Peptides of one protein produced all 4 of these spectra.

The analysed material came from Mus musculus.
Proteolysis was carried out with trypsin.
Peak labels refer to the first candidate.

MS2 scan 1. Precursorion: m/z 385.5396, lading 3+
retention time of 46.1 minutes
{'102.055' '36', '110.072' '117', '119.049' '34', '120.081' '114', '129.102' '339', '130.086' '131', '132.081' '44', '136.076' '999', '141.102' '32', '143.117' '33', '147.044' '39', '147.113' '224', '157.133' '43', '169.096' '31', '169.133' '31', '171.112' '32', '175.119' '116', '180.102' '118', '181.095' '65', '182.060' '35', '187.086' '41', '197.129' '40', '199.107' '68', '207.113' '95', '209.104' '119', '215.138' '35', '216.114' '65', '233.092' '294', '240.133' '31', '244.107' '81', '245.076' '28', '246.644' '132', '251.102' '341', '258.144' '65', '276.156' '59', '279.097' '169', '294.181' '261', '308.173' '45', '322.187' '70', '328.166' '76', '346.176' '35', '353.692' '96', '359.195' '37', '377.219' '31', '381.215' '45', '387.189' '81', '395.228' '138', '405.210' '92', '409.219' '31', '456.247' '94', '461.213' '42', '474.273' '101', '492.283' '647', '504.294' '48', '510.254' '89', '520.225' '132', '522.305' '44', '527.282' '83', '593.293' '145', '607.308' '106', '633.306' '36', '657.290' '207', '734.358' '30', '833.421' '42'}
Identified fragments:
* 102.055 = E immonium
* 110.072 = H immonium
* 129.102 = y(1)-H2O
* 130.086 = y(1)-NH3
* 147.113 = y(1)
* 157.133 = a(2)
* 258.144 = y(2)-H2O
* 276.156 = y(2)
* 322.187 = b(3)
* 387.189 = y(3)-H2O
* 504.294 = b(5)-H2O
* 520.225 = y(4)
* 522.305 = b(5)
* 633.306 = y(5)
* 734.358 = y(6)
* 833.421 = y(7)
Sequence: IAHVTLN(deam)EEK
Conf.: confident

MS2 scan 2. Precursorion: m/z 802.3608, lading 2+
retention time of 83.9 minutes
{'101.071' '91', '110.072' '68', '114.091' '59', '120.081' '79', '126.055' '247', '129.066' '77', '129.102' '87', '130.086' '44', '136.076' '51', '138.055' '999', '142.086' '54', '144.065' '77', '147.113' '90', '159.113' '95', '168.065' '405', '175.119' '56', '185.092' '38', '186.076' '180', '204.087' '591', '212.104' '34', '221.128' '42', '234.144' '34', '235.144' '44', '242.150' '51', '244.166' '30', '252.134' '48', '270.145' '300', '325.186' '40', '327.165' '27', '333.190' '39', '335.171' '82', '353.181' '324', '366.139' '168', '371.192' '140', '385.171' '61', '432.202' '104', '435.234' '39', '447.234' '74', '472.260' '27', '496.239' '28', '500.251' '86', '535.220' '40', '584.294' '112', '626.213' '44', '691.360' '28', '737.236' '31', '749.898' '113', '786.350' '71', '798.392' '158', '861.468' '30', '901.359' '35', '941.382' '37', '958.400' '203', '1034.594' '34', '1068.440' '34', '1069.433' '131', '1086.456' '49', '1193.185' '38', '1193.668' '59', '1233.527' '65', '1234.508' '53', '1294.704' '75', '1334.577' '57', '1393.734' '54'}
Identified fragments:
* 101.071 = Q immonium
* 110.072 = H immonium
* 114.091 = a(1)
* 120.081 = F immonium
* 129.102 = y(1)-H2O
* 130.086 = y(1)-NH3
* 142.086 = b(1)
* 147.113 = y(1)
* 242.150 = a(2)
* 252.134 = b(2)-H2O
* 270.145 = b(2)
* 333.190 = y(2)
* 353.181 = b(3)-H2O
* 371.192 = b(3)
* 447.234 = y(3)
* 500.251 = b(4)-H2O
* 535.220 = y(9)-NH3++
* 584.294 = y(4)
* 786.350 = y(6)
* 941.382 = y(8)-NH3
* 958.400 = y(8)
* 1068.440 = y(9)-H2O
* 1069.433 = y(9)-NH3
* 1086.456 = y(9)
* 1233.527 = y(10)
* 1334.577 = y(11)
Sequence: (fo)-IQTFQGDSDHNWK
Conf.: fairly confident

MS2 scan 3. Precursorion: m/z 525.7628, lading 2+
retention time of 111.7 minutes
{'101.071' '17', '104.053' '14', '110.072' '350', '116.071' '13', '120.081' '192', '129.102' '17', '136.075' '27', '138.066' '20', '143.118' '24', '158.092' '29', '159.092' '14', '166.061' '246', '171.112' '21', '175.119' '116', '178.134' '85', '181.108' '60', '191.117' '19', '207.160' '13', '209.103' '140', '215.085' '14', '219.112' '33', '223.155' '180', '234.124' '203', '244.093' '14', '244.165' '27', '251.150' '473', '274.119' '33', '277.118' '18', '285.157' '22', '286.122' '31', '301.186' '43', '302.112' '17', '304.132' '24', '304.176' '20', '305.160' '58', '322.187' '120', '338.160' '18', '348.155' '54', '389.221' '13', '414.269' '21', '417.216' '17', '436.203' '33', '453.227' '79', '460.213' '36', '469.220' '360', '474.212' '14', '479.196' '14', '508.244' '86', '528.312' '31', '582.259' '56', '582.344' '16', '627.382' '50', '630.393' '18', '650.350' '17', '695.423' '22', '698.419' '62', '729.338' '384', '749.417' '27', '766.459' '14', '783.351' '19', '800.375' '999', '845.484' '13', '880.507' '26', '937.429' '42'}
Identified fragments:
* 104.053 = M immonium
* 110.072 = H immonium
* 120.081 = F immonium
* 158.092 = y(1)-NH3
* 175.119 = y(1)
* 181.108 = internal-HA-CO
* 191.117 = internal-AF-CO
* 209.103 = internal-HA
* 219.112 = internal-AF
* 223.155 = a(2)
* 251.150 = b(2)
* 277.118 = internal-FE
* 304.176 = b(3)-H2O
* 305.160 = y(2)-NH3
* 322.187 = b(3)
* 348.155 = internal-AFE
* 436.203 = y(3)-NH3
* 453.227 = y(3)
* 460.213 = y(7)-H2O++
* 469.220 = y(7)++
* 479.196 = internal-AFEM
* 729.338 = b(6)
* 783.351 = y(6)-NH3
* 800.375 = y(6)
* 937.429 = y(7)
Sequence: LHAFEMFR
Conf.: confident

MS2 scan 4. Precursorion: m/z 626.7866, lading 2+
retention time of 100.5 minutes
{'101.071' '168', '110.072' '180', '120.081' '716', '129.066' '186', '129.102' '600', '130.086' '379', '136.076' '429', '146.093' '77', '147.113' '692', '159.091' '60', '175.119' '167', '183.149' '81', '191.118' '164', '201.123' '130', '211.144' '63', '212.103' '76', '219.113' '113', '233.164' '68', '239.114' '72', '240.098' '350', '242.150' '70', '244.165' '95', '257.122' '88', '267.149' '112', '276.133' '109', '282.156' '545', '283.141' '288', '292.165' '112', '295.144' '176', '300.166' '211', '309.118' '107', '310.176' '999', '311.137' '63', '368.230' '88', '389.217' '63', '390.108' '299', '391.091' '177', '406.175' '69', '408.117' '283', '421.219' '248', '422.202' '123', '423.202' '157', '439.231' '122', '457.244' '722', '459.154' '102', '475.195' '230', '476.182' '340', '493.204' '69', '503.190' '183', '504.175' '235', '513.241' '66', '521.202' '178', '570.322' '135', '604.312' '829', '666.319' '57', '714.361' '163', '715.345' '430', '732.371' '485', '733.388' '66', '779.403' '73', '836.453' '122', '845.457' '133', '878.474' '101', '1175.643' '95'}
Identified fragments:
* 101.071 = a(1)
* 120.081 = F immonium
* 129.102 = y(1)-H2O
* 130.086 = y(1)-NH3
* 136.076 = Y immonium
* 147.113 = y(1)
* 239.114 = b(2)-H2O
* 240.098 = b(2)-NH3
* 242.150 = internal-LQ
* 257.122 = b(2)
* 267.149 = internal-FF-CO
* 276.133 = internal-QF
* 292.165 = y(2)-H2O
* 295.144 = internal-FF
* 310.176 = y(2)
* 311.137 = internal-FY
* 389.217 = internal-LQF
* 390.108 = b(3)-H2O
* 391.091 = b(3)-NH3
* 408.117 = b(3)
* 423.202 = internal-QFF
* 439.231 = y(3)-H2O
* 457.244 = y(3)
* 493.204 = a(4)
* 503.190 = b(4)-H2O
* 504.175 = b(4)-NH3
* 521.202 = b(4)
* 604.312 = y(4)
* 715.345 = y(5)-NH3
* 732.371 = y(5)
* 845.457 = y(6)
Sequence: QQC(triox)LQFFYK
Conf.: fairly confident

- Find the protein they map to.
  Meprin A subunit alpha (Mep1a, P28825).

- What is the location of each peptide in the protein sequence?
  LHAFEMFR (95-102), QQCLQFFYK (340-348), IQTFQGDSDHNWK (376-388), IAHVTLNEEK (389-398).

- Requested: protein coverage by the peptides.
  Of the 747 residues in the protein, the peptides cover 40, or 5%.